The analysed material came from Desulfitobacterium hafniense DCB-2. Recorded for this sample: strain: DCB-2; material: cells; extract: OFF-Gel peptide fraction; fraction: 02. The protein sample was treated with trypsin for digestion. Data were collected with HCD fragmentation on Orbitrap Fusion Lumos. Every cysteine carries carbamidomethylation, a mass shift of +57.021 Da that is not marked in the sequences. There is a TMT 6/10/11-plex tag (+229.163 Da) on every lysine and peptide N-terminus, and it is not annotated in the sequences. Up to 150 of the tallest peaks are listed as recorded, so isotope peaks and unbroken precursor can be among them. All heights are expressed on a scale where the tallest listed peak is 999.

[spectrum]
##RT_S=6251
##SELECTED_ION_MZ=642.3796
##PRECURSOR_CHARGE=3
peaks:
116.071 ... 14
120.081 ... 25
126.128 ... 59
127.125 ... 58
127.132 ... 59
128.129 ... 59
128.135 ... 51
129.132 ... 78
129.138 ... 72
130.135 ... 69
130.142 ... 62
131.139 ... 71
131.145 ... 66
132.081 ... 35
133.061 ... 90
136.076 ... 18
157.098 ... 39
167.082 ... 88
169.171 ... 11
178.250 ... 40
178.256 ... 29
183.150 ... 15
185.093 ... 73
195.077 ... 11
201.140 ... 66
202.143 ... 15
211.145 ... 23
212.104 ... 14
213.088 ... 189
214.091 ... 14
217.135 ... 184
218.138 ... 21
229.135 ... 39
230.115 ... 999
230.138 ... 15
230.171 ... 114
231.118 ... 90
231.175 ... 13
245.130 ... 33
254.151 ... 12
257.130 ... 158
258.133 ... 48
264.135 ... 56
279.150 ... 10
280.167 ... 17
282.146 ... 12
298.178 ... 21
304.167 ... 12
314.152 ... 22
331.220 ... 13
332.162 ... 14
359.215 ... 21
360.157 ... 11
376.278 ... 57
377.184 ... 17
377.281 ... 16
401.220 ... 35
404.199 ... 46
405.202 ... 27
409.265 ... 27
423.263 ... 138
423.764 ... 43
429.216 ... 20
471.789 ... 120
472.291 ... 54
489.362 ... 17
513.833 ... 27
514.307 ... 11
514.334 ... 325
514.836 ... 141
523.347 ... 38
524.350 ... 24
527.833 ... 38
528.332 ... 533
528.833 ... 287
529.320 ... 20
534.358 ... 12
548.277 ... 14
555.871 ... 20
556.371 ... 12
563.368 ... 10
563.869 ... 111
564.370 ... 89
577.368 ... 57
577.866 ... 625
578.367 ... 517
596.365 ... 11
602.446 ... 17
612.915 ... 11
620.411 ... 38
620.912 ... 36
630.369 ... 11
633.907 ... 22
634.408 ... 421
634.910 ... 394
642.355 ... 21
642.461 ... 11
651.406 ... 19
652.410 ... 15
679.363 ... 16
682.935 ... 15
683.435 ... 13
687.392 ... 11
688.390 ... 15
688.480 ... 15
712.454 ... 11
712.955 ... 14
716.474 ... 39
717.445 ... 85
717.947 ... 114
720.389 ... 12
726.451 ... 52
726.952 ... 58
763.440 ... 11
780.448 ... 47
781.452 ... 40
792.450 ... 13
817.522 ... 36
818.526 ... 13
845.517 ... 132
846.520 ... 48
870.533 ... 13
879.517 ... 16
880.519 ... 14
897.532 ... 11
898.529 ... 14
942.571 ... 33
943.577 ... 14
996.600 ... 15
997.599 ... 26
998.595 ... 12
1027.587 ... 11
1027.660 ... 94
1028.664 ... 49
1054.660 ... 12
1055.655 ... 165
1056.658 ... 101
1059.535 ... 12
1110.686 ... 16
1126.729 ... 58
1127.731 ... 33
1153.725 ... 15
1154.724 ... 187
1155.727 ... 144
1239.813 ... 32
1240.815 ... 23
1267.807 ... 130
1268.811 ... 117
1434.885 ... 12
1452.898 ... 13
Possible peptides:
  EKEPIVLPSPFPN, 99%
Modifications: only the fixed ones
Monoisotopic mass: 1924.1075 Da
Error: +4.9 ppm
Share of listed intensity explained: 77%
Backbone bonds with an ion: 12 of 12
From protein: DNA topoisomerase (ATP-hydrolyzing) (Dhaf_2677, B8FW91)
Residues: 153-165
Measured neutral mass: 1924.117 Da
Explained peaks: y_2 = 230.115 | b_6++ = 577.866 | b_5++ = 528.332 | b_6++ isotope = 578.367 | b_7++ = 634.408 | b_7++ isotope = 634.910 | b_5++ isotope = 528.833 | y_2-NH3 = 213.088 | b_6 = 1154.724 | int PF-CO = 217.135 | b_5 = 1055.655 | b_6 isotope = 1155.727 | b_3++ = 423.263 | b_3 = 845.517 | b_7 = 1267.807 | b_4++ = 471.789 | b_7 isotope = 1268.811 | b_9-H2O++ isotope = 717.947 | cleaved tag = 230.171 | b_5 isotope = 1056.658 | a_5 = 1027.660 | y_1 = 133.061 | y_2 isotope = 231.118 | int PS-H2O = 167.082 | b_9-H2O++ = 717.445 | reporter ion = 129.132 | int PS = 185.093 | reporter ion = 129.138 | reporter ion = 131.139 | reporter ion = 130.135 | reporter ion = 131.145 | reporter ion = 130.142 | reporter ion = 128.129 | reporter ion = 127.132 | reporter ion = 126.128 | b_9++ isotope = 726.952 | a_6 = 1126.729 | reporter ion = 127.125 | int PSP-H2O = 264.135 | b_4++ isotope = 472.291 | b_9++ = 726.451 | reporter ion = 128.135 | a_5 isotope = 1028.664 | b_3 isotope = 846.520 | b_3++ isotope = 423.764 | b_2 = 716.474 | int PS-CO = 157.098 | a_3 = 817.522 | a_6 isotope = 1127.731 | int PF = 245.130 | b_4 = 942.571 | a_7 = 1239.813 | F immonium = 120.081 | int PI = 211.145 | a_7 isotope = 1240.815 | int SPF-H2O = 314.152 | b_1 = 359.215 | int LPS = 298.178 | int PF-CO isotope = 218.138 | int PSPF = 429.216 | int LPS-H2O = 280.167 | y_3 = 377.184 | int PI-CO = 183.150 | b_8++ = 682.935 | a_2 = 688.480 | y_2-NH3 isotope = 214.091 | int SPF = 332.162 | y_2-H2O = 212.104 | b_4 isotope = 943.577 | a_3 isotope = 818.526 | a_1 = 331.220 | b_8++ isotope = 683.435 | cleaved tag isotope = 231.175 | int PSP = 282.146 | y_3-NH3 = 360.157